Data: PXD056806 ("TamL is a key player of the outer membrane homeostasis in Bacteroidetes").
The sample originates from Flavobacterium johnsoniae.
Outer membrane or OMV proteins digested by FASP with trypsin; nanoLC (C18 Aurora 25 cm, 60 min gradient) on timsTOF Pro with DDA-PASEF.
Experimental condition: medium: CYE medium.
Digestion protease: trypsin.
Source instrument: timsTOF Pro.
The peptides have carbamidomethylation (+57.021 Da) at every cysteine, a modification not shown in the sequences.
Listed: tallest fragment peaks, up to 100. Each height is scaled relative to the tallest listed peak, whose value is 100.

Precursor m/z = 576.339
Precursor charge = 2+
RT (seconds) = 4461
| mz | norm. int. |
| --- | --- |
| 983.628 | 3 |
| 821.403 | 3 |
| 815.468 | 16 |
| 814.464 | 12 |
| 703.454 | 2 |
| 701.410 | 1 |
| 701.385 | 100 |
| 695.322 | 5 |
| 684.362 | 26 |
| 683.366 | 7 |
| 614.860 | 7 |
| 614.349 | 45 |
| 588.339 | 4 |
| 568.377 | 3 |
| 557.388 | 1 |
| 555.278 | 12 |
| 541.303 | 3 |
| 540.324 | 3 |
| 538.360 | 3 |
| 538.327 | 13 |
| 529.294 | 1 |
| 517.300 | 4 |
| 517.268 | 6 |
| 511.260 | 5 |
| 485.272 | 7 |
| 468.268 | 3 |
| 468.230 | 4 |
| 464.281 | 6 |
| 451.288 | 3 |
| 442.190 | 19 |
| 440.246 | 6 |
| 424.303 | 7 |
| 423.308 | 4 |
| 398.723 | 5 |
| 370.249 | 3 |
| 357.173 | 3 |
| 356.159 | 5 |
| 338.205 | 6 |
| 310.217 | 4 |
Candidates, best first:
1. [Gln->pyro-Glu]-QIIISPEQIK	0.50
2. [Gln->pyro-Glu]-QILISPEQIK	0.50
Labelled peaks (top candidate): {"310.22": "a3", "338.21": "b3", "442.19": "int(SPEQ)", "451.29": "b4", "464.28": "y8 2+", "517.30": "y4", "538.33": "b5", "614.35": "y5", "683.37": "y6-H2O", "684.36": "y6-NH3", "701.39": "y6", "814.46": "y7"}